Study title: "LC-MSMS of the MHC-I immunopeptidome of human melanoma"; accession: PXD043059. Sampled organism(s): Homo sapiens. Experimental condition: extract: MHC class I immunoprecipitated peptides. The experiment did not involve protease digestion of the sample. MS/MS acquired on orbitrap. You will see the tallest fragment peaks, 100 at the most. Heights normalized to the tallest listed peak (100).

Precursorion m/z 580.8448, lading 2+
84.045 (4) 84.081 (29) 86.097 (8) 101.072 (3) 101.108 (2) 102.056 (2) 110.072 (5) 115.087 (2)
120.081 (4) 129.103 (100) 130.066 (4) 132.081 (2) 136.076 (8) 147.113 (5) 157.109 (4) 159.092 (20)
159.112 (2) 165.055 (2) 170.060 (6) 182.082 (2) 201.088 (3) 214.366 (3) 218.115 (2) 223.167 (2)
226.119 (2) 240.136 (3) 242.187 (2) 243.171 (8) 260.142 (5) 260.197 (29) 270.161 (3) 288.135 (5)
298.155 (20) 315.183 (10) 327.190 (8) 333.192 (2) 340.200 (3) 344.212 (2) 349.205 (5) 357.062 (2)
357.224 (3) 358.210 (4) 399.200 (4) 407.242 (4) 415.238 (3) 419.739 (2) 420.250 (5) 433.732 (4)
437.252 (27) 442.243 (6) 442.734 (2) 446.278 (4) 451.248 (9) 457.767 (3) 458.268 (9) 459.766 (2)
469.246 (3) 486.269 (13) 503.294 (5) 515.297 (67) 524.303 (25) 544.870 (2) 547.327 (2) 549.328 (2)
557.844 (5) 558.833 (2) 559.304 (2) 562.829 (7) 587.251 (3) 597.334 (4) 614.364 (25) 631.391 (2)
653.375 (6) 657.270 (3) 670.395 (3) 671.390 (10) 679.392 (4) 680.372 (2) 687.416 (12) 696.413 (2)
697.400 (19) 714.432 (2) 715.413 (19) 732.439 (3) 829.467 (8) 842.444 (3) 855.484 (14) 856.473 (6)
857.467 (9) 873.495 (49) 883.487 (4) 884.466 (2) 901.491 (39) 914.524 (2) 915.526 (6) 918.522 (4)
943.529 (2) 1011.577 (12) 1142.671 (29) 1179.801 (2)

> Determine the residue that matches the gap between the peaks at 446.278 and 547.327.
The step is 101.049; threonine (T) has residue mass 101.048 and matches it.

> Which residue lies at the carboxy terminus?
Residue: leucine or isoleucine (L/I).

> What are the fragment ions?
y2 +KL: 260.20
y3 +W: 446.28
y4 +T: 547.33
b3 +RTV: 357.22
b4 +E: 486.27
b5 +K: 614.36
b6 +T: 715.41
b6^2: 358.21
b7 +W: 901.49
b7^2: 451.25
b8^2 +K: 515.30
y2-18: 242.19
y2-17: 243.17
b3-17: 340.20
b4-17: 469.25
b5-17: 597.33
b6-18: 697.40
b6-18^2: 349.21
b7-18: 883.49
b7-17: 884.47
b7-18^2: 442.24
b7-17^2: 442.73
b8-18: 1011.58
a6: 687.42
a7: 873.50
imm(E-18): 84.05
imm(K-17): 84.08
imm(L/I): 86.10
imm(K): 101.11
imm(E): 102.06
imm(W): 159.09

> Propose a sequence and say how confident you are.
RTVEKTWKL
Conf.: 0.99